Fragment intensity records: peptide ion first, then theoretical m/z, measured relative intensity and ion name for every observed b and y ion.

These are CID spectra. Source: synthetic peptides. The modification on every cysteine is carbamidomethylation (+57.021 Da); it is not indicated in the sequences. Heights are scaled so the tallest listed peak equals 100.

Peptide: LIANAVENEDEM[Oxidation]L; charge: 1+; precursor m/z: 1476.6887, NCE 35
483.293: 4 <b5>
523.207: 4 <y4>
582.361: 14 <b6>
652.249: 4 <y5>
711.404: 20 <b7>
766.292: 31 <y6>
825.446: 18 <b8>
895.335: 50 <y7>
954.489: 43 <b9>
994.403: 31 <y8>
1065.440: 23 <y9>
1069.516: 58 <b10>
1179.483: 36 <y10>
1198.559: 73 <b11>
1250.521: 62 <y11>
1345.594: 100 <b12>
1363.605: 3 <y12>

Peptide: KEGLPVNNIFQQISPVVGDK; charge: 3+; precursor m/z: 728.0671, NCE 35
258.145: 2 <b2>
319.161: 15 <y3>
369.711: 1 <b7²⁺>
418.230: 12 <y4>
426.732: 3 <b8²⁺>
428.250: 2 <b4>
471.766: 3 <y9²⁺>
483.274: 11 <b9²⁺>
517.298: 4 <y5>
525.303: 2 <b5>
535.796: 10 <y10²⁺>
556.809: 10 <b10²⁺>
609.330: 9 <y11²⁺>
614.351: 43 <y6>
620.838: 20 <b11²⁺>
624.372: 1 <b6>
665.872: 6 <y12²⁺>
684.867: 51 <b12²⁺>
701.383: 100 <y7>
738.414: 5 <b7>
741.409: 34 <b13²⁺>
784.925: 46 <b14²⁺>
814.467: 33 <y8>
829.449: 1 <y15²⁺>
852.457: 9 <b8>
877.975: 2 <y16²⁺>
882.986: 20 <b16²⁺>
932.520: 35 <b17²⁺>
934.517: 2 <y17²⁺>
942.525: 23 <y9>
961.031: 17 <b18²⁺>
963.028: 2 <y18²⁺>
965.541: 18 <b9>
1018.544: 10 <b19²⁺>
1027.549: 3 <y19²⁺>
1070.584: 10 <y10>
1112.610: 7 <b10>
1217.652: 5 <y11>
1240.668: 3 <b11>

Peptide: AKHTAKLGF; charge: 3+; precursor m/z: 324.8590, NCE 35
166.086: 3 <y1>
200.139: 1 <b2>
319.193: 100 <b6²⁺>
337.198: 1 <b3>
375.735: 5 <b7²⁺>
387.219: 2 <y7²⁺>
404.245: 5 <b8²⁺>
451.266: 2 <y8²⁺>
464.287: 2 <y4>
535.324: 1 <y5>

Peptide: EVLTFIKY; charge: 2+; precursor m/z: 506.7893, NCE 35
182.081: 48 <y1>
229.118: 12 <b2>
310.176: 100 <y2>
336.192: 2 <y5²⁺>
342.202: 4 <b3>
392.734: 18 <y6²⁺>
416.252: 10 <b7²⁺>
423.260: 39 <y3>
442.268: 2 <y7²⁺>
443.250: 5 <b4>
570.329: 93 <y4>
590.318: 5 <b5>
671.376: 40 <y5>
703.403: 18 <b6>
784.460: 33 <y6>
831.497: 25 <b7>
883.529: 2 <y7>